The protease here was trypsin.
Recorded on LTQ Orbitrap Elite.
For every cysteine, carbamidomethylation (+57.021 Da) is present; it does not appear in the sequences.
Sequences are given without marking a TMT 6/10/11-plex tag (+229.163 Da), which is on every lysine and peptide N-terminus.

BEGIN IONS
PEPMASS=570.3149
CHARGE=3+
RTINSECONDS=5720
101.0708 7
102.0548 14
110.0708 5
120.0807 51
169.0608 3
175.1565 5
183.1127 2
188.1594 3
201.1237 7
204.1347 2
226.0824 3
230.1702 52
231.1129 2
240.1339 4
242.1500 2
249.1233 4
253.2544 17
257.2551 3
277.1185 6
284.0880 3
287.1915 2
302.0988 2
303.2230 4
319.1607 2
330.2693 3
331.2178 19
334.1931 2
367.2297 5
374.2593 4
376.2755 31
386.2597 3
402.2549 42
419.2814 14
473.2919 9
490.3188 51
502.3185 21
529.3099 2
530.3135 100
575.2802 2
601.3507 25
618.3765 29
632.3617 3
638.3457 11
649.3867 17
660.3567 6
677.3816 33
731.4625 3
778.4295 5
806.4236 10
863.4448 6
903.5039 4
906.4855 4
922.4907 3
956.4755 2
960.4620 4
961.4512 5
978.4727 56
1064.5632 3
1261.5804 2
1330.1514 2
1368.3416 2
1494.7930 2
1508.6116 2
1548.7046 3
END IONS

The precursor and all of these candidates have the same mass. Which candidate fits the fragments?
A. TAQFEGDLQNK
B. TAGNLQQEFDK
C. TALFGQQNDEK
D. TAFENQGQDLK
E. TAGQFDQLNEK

TAQFEGDLQNK, candidate A. The matched b and y ions number 12 for A, 3 for B, 3 for C, 3 for D and 3 for E.

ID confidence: 99%
Ions assigned: 376.28 (y1), 490.32 (y2), 618.38 (y3), 731.46 (y4), 903.50 (y6), 331.22 (b1), 402.25 (b2), 530.31 (b3), 677.38 (b4), 806.42 (b5), 863.44 (b6), 978.47 (b7), 473.29 (y2-17), 601.35 (y3-17), 660.36 (b4-17), 960.46 (b7-18), 961.45 (b7-17), 303.22 (a1), 374.26 (a2), 502.32 (a3), 649.39 (a4), 778.43 (a5), 242.15 (LQ internal), 249.12 (FE-28 internal), 277.12 (FE internal), 284.09 (EGD-18 internal), 302.10 (EGD internal), 101.07 (imm. Q), 102.05 (imm. E), 120.08 (imm. F), 230.17 (cleaved tag)